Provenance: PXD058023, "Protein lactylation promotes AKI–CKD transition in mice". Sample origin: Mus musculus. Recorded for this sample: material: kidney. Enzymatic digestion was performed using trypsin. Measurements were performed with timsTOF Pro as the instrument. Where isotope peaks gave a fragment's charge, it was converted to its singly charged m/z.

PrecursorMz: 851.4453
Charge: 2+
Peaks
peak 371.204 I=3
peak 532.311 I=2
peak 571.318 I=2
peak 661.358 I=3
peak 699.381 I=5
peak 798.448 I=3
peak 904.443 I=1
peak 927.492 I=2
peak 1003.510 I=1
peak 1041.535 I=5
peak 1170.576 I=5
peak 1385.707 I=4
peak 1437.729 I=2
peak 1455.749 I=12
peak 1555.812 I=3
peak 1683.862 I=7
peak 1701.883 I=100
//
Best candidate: FVAK[hydroxyisobutyryl]ENEVQSLHSK
Est. probability: 0.85
Modified residues: hydroxyisobutyrylation on K4; Molecular formula: C75H120N20O25; Calculated mass: 1700.8733 Da; Share of listed intensity explained: 92%; Source protein: Kinectin (Ktn1, Q61595); Protein's organism: Mus musculus; Neutral mass: 1700.876 Da
Identified fragments: 1701.883: p, 1455.749: y12, 1170.576: y10, 699.381: y6, 1041.535: y9, 798.448: y7, 371.204: y3, 661.358: b5, 532.311: b4, 927.492: y8, 571.318: y5, 1437.729: y12-H2O, 1003.510: b8, 904.443: b7